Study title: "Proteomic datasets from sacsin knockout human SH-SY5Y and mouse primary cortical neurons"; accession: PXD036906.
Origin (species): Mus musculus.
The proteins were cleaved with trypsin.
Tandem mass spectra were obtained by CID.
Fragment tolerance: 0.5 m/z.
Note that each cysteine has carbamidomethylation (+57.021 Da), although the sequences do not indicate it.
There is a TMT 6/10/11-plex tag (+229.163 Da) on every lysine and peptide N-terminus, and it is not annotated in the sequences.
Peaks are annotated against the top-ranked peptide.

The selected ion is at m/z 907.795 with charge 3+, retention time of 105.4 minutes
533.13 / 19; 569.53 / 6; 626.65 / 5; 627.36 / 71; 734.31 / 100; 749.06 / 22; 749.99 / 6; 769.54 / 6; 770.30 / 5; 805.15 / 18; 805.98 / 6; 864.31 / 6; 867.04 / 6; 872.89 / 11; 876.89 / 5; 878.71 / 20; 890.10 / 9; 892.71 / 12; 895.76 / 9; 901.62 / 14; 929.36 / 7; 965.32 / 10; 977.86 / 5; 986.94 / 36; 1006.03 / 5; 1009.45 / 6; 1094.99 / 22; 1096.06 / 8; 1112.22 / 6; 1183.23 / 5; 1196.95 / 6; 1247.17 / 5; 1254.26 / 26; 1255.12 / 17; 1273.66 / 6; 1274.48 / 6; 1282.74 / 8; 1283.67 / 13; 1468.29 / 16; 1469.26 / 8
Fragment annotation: y4 (533.13), y6 (749.06), y7 (864.31), y8 (965.32), y9 (1112.22), y10 (1183.23), y11 (1254.26), y13 (1468.29), y22²⁺ (1196.95), b8 (1009.45), b9²⁺ (569.53), b12²⁺ (734.31), b13²⁺ (769.54), b14²⁺ (805.15), b15²⁺ (878.71), b16²⁺ (929.36), b17²⁺ (986.94), b19²⁺ (1094.99), b17-H2O²⁺ (977.86), b10²⁺ or y11²⁺ (627.36), prec-H2O³⁺ (901.62), y6 isotope (749.99), y11 isotope (1255.12), y13 isotope (1469.26)
Match: VGTGPVRLEDVDAAFTDTDCVVR
Conf.: confident
Other candidates: -
Theoretical neutral mass: 2720.3642 Da
Explained intensity: 79%
Protein match: Ubiquitin carboxyl-terminal hydrolase 19 (Usp19, Q3UJD6)
Organism: Mus musculus
Neutral mass: 2720.363 Da